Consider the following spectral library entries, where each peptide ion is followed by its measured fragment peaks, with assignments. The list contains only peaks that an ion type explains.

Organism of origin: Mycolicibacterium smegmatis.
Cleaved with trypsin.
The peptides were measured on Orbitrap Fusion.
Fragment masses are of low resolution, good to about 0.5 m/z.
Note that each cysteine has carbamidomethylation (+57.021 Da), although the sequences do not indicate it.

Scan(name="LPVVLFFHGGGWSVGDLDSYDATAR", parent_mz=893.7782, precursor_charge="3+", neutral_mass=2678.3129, peakList={136.1: (21, "immonium Y"), 159.1: (30, "immonium W"), 175.1: (33, "y1"), 183.1: (60, "a2"), 211.2: (74, "b2"), 246.2: (11, "y2"), 310.3: (48, "b3"), 330.2: (12, "y3-NH3"), 347.3: (11, "y3"), 381.3: (23, "a4"), 409.3: (46, "b4"), 418.2: (67, "y4"), 419.3: (20, "y4 isotope"), 522.4: (11, "b5"), 533.2: (29, "y5"), 534.2: (11, "y5 isotope"), 641.9: (17, "y12++"), 690.5: (13, "b13-H2O++"), 696.4: (25, "y6"), 783.4: (79, "y7"), 784.4: (31, "y7 isotope"), 898.4: (71, "y8"), 899.4: (37, "y8 isotope"), 932.7: (26, "y18++"), 1006.3: (18, "y19++"), 1011.5: (58, "y9"), 1012.5: (26, "y9 isotope"), 1070.6: (17, "y20-H2O++"), 1126.6: (25, "y10"), 1127.6: (18, "y10 isotope"), 1136.4: (19, "y21++"), 1183.6: (100, "y11"), 1184.5: (61, "y11 isotope"), 1235.4: (14, "y23++"), 1282.6: (19, "y12"), 1283.8: (20, "y24++"), 1369.7: (11, "y13")})
Posterior probability: 99%

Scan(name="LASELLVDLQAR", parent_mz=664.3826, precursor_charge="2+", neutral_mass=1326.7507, peakList={157.1: (15, "y1-H2O or a2"), 175.1: (30, "y1"), 185.2: (39, "b2"), 228.2: (12, "y2-H2O"), 374.2: (13, "y3"), 401.2: (40, "b4"), 486.3: (16, "a5"), 487.3: (66, "y4"), 488.4: (17, "y4 isotope"), 496.2: (17, "b5-H2O"), 514.3: (13, "b5"), 602.4: (47, "y5"), 603.2: (13, "y5 isotope"), 701.4: (75, "y6"), 814.5: (100, "y7"), 815.5: (59, "y7 isotope"), 927.6: (38, "y8"), 1056.8: (23, "y9")})
Posterior probability: 99%

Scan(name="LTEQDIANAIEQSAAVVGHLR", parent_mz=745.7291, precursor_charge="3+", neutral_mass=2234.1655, peakList={175.1: (49, "y1"), 187.1: (56, "a2"), 213.2: (31, "y3++"), 215.1: (29, "b2"), 270.1: (27, "y2-H2O"), 288.2: (37, "y2"), 478.8: (30, "b9++"), 482.3: (100, "y4"), 483.2: (25, "y4 isotope"), 510.5: (24, "y10-H2O++"), 526.3: (26, "b10-H2O++"), 581.3: (79, "y5"), 587.4: (30, "b5"), 640.5: (29, "y12++"), 680.4: (53, "y6"), 751.4: (73, "y7"), 752.5: (35, "y7 isotope"), 822.5: (49, "y8"), 909.5: (83, "y9"), 1037.6: (44, "y10"), 1038.5: (24, "y10 isotope"), 1166.6: (92, "y11")})
Posterior probability: 99%